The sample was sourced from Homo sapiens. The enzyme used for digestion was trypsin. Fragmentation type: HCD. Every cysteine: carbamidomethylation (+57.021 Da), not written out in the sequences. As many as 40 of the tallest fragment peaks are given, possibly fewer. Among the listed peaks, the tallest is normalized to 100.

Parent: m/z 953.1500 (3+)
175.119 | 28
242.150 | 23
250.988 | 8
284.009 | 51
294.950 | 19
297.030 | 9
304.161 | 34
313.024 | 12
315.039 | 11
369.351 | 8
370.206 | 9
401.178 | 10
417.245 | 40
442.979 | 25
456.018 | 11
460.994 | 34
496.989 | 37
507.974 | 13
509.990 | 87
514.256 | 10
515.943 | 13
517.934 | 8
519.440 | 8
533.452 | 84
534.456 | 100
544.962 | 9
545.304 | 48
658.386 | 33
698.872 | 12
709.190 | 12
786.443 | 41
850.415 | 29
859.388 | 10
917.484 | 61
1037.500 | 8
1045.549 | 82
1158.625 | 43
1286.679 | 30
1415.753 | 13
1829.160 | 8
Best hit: SAGGQLNSSGPSASQLQQLQMQLQLER picked at isotope +1
Certainty: 90%
Mods: none; Calculated monoisotopic mass: 2855.4196 Da; Intensity explained: 45%; Backbone bonds with an ion: 13 of 26; From protein: E3 ubiquitin-protein ligase KCMF1 (KCMF1, Q9P0J7); Protein positions: 212-238; Species: Homo sapiens; Observed mass: 2856.428 Da (M+1 peak); Residues whose order the peaks leave open: S1-Q5, N7-G10, P11-Q17
What each peak is:
y1: 175.12
QL internal: 242.15
y2: 304.16
QLQ internal: 370.21
b5: 401.18
y3: 417.25
b6: 514.26
y4: 545.30
y5: 658.39
y11-H2O++: 698.87
y6: 786.44
b10: 859.39
y7: 917.48
y8: 1045.55
y9: 1158.63
y10: 1286.68